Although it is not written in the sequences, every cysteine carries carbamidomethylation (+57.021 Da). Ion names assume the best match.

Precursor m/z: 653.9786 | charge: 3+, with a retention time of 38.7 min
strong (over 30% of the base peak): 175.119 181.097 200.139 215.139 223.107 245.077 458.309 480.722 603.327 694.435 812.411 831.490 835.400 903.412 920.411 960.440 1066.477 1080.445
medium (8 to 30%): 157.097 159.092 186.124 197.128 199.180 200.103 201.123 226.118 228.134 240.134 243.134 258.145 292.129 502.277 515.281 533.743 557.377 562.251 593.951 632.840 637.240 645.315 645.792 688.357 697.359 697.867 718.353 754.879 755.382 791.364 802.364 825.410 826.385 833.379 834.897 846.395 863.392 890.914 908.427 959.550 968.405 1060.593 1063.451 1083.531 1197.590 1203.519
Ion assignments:
y1 +R 175.119
y4 +AVI 458.309
y5 +V 557.377
y6 +H 694.435
y7 +H 831.490
y8 +Q 959.550
y9 +T 1060.593
y11^2 +GF 632.840
y12^2 +E 697.359
y13^2 +D 754.879
y14^2 +C 834.897
b2 +YQ 292.129
y12-H2O^2 688.357
y14-NH3^2 826.385
y12^2+i 697.867
y13^2+i 755.382
y14^2+i 835.400
Suggested sequence: YQCDEGFTQHHVAVIR
ID confidence: 99%
Mods: only the fixed ones
Molecular formula: C85H126N26O26S
Matched intensity: 26%
Bond coverage: 11 of 15
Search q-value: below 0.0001
Protein: Neurocan core protein (NCAN, A0A6J2C5Y8)
Protein positions: 1287-1302
Taxon: Zalophus californianus
Precursor neutral mass: 1958.914 Da
Residues the ladder does not order: Y1-Q2, G6-F7, A13-I15
Probably mixed in: NLCSDDTPMVR, 2+, precursor 654.29. Ions: b2 228.134, y4 502.277, y5 603.327, y6 718.353, y7 833.379, y8 920.411, y9 1080.445

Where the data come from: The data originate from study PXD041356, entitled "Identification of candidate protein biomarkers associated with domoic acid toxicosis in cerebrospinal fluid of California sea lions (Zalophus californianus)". Sample source (organism): Zalophus californianus. The sample: material: cerebrospinal fluid; setting: stranded animals in rehabilitation, collected post-mortem. Digestion of the proteins employed trypsin. Instrument used: Orbitrap Fusion Lumos.